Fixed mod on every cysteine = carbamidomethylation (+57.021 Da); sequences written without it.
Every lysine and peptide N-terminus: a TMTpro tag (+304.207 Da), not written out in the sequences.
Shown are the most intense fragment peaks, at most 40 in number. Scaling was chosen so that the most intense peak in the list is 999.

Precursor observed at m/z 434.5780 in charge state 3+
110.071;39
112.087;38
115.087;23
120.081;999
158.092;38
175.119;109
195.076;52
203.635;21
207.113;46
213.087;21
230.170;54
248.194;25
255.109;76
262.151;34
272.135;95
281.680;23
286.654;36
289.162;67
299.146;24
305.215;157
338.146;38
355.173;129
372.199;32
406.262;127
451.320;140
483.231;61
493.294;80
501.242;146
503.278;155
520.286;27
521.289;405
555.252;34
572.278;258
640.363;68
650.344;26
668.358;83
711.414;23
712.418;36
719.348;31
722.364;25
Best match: ESSGGEK
Confidence in the match: 0.95
Formula: C42[13C]14H94N10[15N]4O20 | Monoisotopic mass: 1300.7120 Da | Precursor mass error: +0.1 ppm | Explained intensity: 29% | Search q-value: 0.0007 | Source protein: Protein SON (SON, P18583) | Protein's organism: Homo sapiens
Identified fragments: 281.680 is y2-H2O²⁺, 305.215 is whole tag, 406.262 is a1, 451.320 is y1, 493.294 is a2, 503.278 is b2-H2O, 521.289 is b2, 722.364 is b5

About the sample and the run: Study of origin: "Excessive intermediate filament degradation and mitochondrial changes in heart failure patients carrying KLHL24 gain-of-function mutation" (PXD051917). The sample was obtained from Homo sapiens. The protease here was trypsin. Instrument = Orbitrap Exploris 480; fragmentation = HCD.